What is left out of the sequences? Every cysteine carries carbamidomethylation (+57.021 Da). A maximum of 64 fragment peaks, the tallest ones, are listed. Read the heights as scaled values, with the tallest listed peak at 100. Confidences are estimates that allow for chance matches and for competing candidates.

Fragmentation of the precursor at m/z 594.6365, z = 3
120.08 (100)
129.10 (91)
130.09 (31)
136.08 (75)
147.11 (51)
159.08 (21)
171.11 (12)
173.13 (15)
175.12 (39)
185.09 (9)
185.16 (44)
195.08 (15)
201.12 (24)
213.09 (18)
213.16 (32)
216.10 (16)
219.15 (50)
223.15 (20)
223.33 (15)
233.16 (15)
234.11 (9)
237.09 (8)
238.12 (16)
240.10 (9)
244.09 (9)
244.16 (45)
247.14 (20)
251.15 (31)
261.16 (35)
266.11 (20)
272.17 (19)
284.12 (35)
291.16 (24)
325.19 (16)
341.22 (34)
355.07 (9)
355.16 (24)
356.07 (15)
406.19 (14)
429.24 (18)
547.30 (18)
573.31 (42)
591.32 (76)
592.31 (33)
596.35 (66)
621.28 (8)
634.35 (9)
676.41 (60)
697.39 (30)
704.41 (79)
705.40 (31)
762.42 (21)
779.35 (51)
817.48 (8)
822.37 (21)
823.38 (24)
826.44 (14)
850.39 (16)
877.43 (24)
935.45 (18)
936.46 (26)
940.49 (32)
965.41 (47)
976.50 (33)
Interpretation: RVYATILN(deam)AGTNTDGSK
How sure: strong, 90%
Calculated monoisotopic mass: 1780.8955 Da | Intensity explained: 41% | Protein match: Fatty acid synthase (Fasn, P19096) | Location: 241-257 | Precursor neutral mass: 1780.888 Da | Residues whose order the peaks leave open: R1-T5, G10-T11, N12-T13, G15-S16
Peak assignments:
120.08	b2-NH3++
129.10	y1-H2O
130.09	y1-NH3
136.08	imm(Y)
147.11	y1
244.09	internal N(deam)AG
291.16	y3
406.19	y4
573.31	b5-H2O
591.32	b5
621.28	y6
676.41	a6
704.41	b6
779.35	y8
817.48	b7
850.39	y9
965.41	y10

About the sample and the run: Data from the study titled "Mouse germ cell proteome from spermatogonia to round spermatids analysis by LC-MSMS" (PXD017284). Source species: Mus musculus. Recorded for this sample: material: male germ cells; fraction: fraction 3. Protease for the digest: trypsin. Instrument: Q Exactive HF, HCD.